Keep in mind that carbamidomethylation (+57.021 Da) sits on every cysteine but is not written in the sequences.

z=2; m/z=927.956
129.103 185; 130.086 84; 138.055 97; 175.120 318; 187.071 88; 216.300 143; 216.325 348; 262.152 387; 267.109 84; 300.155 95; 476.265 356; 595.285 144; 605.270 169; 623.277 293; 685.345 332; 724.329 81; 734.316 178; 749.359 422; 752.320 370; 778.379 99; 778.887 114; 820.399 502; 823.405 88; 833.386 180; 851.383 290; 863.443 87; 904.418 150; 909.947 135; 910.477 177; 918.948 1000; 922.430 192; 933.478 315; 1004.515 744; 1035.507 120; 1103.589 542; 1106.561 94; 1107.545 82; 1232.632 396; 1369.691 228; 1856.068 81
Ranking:
1) EGIGEHEVALAGTDAMVR	near certain
Mods: none
Formula: C77H127N23O28S
Calculated mass: 1853.8942 Da
Explained intensity: 82%
Bonds covered: 12 of 17
Measured neutral mass: 1853.897 Da
Stretches of unproven order: G4-E5, G12-D14, A15-V17
What each peak is:
129.103 185 <?>; 130.086 84 <?>; 138.055 97 <?>; 175.120 318 <y1>; 187.071 88 <b2>; 216.300 143 <?>; 216.325 348 <?>; 262.152 387 <?>; 267.109 84 <int EH>; 300.155 95 <b3>; 476.265 356 <y4>; 595.285 144 <a6>; 605.270 169 <b6-H2O>; 623.277 293 <b6>; 685.345 332 <y13^2+>; 724.329 81 <a7>; 734.316 178 <b7-H2O>; 749.359 422 <y7>; 752.320 370 <b7>; 778.379 99 <y15^2+>; 778.887 114 <y15^2+ M+1>; 820.399 502 <y8>; 823.405 88 <?>; 833.386 180 <b8-H2O>; 851.383 290 <b8>; 863.443 87 <y17^2+>; 904.418 150 <b9-H2O>; 909.947 135 <?>; 910.477 177 <?>; 918.948 1000 <prec-H2O^2+>; 922.430 192 <b9>; 933.478 315 <y9>; 1004.515 744 <y10>; 1035.507 120 <b10>; 1103.589 542 <y11>; 1106.561 94 <b11>; 1107.545 82 <?>; 1232.632 396 <y12>; 1369.691 228 <y13>; 1856.068 81 <?>

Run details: Proteolytic enzyme: trypsin. Data were collected with HCD fragmentation on Q Exactive HF-X.